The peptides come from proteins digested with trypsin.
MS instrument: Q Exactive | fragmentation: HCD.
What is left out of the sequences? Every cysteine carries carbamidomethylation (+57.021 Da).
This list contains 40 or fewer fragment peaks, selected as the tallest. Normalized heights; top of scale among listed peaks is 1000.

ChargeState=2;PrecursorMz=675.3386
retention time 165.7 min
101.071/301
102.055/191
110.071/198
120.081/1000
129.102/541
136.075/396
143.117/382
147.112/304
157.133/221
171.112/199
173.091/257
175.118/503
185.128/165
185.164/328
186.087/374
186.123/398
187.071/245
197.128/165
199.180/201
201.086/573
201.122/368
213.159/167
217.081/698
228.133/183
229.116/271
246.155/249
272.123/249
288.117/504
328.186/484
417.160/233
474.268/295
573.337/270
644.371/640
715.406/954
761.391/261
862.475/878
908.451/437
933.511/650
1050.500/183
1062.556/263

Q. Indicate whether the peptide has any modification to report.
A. No reportable modification.

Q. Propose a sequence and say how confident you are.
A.
#1 TDAEAFAAVVEAR, firm, 99%

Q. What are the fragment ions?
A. 175.118 -> y1 | 246.155 -> y2 | 474.268 -> y4 | 573.337 -> y5 | 644.371 -> y6 | 715.406 -> y7 | 862.475 -> y8 | 933.511 -> y9 | 1062.556 -> y10 | 217.081 -> b2 | 288.117 -> b3 | 417.160 -> b4 | 143.117 -> AV-CO internal | 171.112 -> AV internal | 173.091 -> AE-CO internal | 187.071 -> DA internal | 201.086 -> AE internal | 201.122 -> VE-CO internal | 229.116 -> VE internal | 272.123 -> AEA internal | 328.186 -> VVE internal | 102.055 -> immonium E | 120.081 -> immonium F